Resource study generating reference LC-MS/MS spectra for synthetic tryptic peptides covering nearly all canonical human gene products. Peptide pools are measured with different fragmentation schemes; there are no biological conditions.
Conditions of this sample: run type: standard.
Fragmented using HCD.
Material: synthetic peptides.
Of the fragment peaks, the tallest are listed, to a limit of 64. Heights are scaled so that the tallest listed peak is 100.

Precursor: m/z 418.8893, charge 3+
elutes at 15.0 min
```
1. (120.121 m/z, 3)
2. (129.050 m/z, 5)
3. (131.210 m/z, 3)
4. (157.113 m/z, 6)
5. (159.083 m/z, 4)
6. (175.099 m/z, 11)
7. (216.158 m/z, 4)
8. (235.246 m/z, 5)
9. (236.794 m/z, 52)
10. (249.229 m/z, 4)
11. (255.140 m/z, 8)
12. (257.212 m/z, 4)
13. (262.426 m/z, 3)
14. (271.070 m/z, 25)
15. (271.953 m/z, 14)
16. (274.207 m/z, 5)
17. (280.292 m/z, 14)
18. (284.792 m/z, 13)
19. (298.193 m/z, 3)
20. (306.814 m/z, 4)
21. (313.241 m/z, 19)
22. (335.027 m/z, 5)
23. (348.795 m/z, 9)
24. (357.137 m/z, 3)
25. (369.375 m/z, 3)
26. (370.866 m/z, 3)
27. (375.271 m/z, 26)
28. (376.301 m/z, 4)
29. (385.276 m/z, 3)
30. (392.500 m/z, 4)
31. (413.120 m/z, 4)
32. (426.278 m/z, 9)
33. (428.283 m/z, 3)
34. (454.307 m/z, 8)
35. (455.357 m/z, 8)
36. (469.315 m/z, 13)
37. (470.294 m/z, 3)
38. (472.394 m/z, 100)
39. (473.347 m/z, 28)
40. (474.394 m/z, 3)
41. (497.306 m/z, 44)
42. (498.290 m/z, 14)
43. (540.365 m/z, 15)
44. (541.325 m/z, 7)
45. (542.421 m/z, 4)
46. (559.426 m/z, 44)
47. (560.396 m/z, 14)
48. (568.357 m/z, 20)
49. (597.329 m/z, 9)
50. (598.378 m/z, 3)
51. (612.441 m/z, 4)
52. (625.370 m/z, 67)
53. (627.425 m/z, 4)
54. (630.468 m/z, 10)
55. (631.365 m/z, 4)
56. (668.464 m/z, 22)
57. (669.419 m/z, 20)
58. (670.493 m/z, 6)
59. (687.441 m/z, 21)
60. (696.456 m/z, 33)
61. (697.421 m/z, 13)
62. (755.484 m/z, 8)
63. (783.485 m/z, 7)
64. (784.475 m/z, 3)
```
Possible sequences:
* DRPGAAGASPTVR, tentative
Fragment annotation: no assignments